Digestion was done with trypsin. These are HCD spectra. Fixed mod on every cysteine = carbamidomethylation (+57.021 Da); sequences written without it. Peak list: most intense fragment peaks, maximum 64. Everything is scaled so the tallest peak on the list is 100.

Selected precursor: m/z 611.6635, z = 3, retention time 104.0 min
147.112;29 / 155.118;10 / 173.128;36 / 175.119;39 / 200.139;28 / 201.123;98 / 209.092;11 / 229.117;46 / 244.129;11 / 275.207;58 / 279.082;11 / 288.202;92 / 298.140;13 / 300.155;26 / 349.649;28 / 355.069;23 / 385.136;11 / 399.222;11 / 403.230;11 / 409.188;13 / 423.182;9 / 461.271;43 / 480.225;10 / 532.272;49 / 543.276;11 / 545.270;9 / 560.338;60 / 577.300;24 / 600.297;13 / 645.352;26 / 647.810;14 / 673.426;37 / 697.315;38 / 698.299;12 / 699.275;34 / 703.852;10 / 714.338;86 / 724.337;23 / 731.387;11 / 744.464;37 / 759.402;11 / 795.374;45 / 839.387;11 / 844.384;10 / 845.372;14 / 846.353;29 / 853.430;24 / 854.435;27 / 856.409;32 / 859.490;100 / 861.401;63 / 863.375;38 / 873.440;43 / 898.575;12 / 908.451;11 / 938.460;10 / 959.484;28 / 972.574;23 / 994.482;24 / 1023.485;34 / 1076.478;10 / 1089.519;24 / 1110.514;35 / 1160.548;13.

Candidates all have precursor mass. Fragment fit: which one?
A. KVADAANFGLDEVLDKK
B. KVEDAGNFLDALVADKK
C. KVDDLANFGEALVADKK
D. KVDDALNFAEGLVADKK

B fits best. Counting the matched b and y ions gives 2 for A, 15 for B, 9 for C and 7 for D.

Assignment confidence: 99%
Peak identities:
147.112 y1
275.207 y2
461.271 y4
560.338 y5
673.426 y6
744.464 y7
859.490 y8
972.574 y9
543.276 b5
600.297 b6
714.338 b7
861.401 b8
1089.519 b10
545.270 b10(2+)
1160.548 b11
697.315 b7-NH3
844.384 b8-NH3
300.155 internal LDA
399.222 internal DALV
Further peaks fit a co-eluting peptide: QFTHSDFVNNLEDLR (3+, m/z 612.29): y1 175.119, y2 288.202, y3 403.230, y4 532.272, y5 645.352, y6 759.402, y7 873.440, b9 1076.478